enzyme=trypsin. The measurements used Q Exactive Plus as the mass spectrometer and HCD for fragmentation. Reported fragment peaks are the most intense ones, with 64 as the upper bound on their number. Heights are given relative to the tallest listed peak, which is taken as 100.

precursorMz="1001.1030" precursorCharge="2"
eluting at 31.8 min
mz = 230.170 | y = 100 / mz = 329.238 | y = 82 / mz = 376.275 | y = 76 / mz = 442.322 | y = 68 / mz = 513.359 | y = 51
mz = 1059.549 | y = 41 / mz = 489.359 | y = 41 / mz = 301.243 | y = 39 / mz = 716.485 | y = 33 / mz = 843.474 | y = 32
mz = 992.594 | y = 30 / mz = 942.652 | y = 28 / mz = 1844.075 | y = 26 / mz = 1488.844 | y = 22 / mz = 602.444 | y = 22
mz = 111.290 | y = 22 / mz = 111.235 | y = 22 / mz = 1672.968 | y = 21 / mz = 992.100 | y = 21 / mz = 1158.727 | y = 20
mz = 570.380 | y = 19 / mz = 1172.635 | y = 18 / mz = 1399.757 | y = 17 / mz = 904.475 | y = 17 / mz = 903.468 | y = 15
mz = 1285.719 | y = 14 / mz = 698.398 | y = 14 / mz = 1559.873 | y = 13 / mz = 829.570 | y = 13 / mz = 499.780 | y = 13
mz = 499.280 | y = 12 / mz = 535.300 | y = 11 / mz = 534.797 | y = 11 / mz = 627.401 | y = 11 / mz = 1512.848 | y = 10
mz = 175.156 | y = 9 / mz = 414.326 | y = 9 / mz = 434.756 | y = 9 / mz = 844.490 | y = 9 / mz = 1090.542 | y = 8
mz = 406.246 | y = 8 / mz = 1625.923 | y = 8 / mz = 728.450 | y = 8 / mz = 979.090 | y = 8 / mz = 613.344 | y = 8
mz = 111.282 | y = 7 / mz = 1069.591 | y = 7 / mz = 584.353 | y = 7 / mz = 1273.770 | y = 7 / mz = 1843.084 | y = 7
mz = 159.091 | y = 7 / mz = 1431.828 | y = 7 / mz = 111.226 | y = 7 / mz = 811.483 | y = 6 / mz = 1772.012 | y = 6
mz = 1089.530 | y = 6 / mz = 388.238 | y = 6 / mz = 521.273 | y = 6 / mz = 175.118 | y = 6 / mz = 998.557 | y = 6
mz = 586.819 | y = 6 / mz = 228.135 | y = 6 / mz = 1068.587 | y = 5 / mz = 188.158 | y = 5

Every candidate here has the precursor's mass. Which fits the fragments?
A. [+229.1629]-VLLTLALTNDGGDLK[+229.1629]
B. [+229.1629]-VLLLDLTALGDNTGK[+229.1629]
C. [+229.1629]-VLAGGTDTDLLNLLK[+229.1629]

Option C. Matched fragment ions of the b and y series: 8 for A, 6 for B and 24 for C.

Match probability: 99%
Assignments: 228.135 [int(LN)], 230.170 [whole tag], 301.243 [a1], 329.238 [b1], 376.275 [y1], 414.326 [a2], 442.322 [b2], 489.359 [y2], 513.359 [b3], 570.380 [b4], 602.444 [y3], 627.401 [b5], 716.485 [y4], 728.450 [b6], 829.570 [y5], 843.474 [b7], 942.652 [y6], 992.100 [precursor-H2O²⁺], 992.594 [precursor-NH3²⁺], 1059.549 [b9], 1158.727 [y8], 1172.635 [b10], 1285.719 [b11], 1399.757 [b12], 1431.828 [y11], 1488.844 [y12], 1512.848 [b13], 1559.873 [y13], 1625.923 [b14], 1672.968 [y14]